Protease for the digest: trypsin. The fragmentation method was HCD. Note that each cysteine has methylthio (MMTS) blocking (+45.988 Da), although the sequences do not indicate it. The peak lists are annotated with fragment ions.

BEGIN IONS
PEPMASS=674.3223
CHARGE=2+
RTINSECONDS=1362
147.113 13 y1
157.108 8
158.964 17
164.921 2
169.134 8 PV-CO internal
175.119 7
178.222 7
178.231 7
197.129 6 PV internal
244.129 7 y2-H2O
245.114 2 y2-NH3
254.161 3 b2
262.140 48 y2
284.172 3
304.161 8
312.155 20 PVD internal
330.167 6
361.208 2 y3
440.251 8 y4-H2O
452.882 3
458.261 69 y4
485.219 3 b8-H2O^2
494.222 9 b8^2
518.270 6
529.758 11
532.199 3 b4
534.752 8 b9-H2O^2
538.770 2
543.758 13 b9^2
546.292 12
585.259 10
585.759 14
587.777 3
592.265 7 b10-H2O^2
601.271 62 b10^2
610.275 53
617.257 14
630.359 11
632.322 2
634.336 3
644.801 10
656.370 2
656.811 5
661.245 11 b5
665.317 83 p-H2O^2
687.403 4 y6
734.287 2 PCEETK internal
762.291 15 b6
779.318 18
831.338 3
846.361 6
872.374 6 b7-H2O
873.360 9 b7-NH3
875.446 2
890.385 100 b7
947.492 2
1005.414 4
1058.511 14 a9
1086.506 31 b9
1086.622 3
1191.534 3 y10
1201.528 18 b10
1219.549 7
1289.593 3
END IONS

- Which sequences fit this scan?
  * RPCEETKPVDK | very high, 99%

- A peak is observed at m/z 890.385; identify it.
  What appears at m/z 890.385 is b7, namely the first 7 residues (RPCEETK), charge 1+.

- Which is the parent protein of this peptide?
  E3 ubiquitin-protein ligase RBBP6 (Rbbp6, P97868), residues 1553 to 1563.

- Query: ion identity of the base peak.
  At m/z 890.385: b7, corresponding to the first 7 residues (RPCEETK), charge 1+.